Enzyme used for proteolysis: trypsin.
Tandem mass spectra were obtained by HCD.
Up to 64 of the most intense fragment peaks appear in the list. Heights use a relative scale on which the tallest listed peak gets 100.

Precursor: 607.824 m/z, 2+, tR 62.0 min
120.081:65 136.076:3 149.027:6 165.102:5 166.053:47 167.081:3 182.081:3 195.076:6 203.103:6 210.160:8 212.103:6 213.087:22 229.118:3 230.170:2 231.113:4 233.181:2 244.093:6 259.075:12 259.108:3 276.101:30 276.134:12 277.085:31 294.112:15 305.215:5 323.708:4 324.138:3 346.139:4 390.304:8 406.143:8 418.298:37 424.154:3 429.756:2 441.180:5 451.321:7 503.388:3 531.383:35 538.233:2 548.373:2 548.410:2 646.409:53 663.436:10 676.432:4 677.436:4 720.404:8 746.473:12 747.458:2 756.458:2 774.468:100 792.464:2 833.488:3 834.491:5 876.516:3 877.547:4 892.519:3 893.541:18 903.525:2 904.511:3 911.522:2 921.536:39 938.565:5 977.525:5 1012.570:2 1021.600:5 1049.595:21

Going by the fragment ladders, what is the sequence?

For precursor m/z 607.824 and charge 2+: neutral mass 1213.633 Da.

y-ion ladder, read starting at the C-terminus, from H2O plus a proton (19.018):
y1 166.053: +147.035 = M(+15.99)
y2 294.112: +128.059 = Q
y3 441.180: +147.068 = F
Last y ion to MH+: 773.46 = a gap that this step does not resolve

The b ladder begins at 1.007 (a proton) and is read from the N-terminus:
b1 418.298: +417.291 = L/I with the terminal +304.21
b2 531.383: +113.085 = L/I
b3 646.409: +115.026 = D
b4 774.468: +128.059 = Q
b5 921.536: +147.068 = F
b6 1049.595: +128.059 = Q
Step from the last b ion to MH+ less water: 147.04 = M(+15.99)

The matching sequence is [TMTpro]-LIDQFQM[Oxidation], which has a calculated mass of 1213.634 Da. These steps cannot tell L from I.

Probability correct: 99%
Peaks accounted for:
- 166.053: y1
- 294.112: y2
- 441.180: y3
- 418.298: b1
- 531.383: b2
- 646.409: b3
- 774.468: b4
- 921.536: b5
- 1049.595: b6
- 276.101: y2-H2O
- 277.085: y2-NH3
- 424.154: y3-NH3
- 756.458: b4-H2O
- 903.525: b5-H2O
- 904.511: b5-NH3
- 390.304: a1
- 503.388: a2
- 746.473: a4
- 893.541: a5
- 1021.600: a6
- 229.118: internal-ID
- 244.093: internal-DQ
- 276.134: internal-QF
- 120.081: immonium F
- 305.215: cleaved tag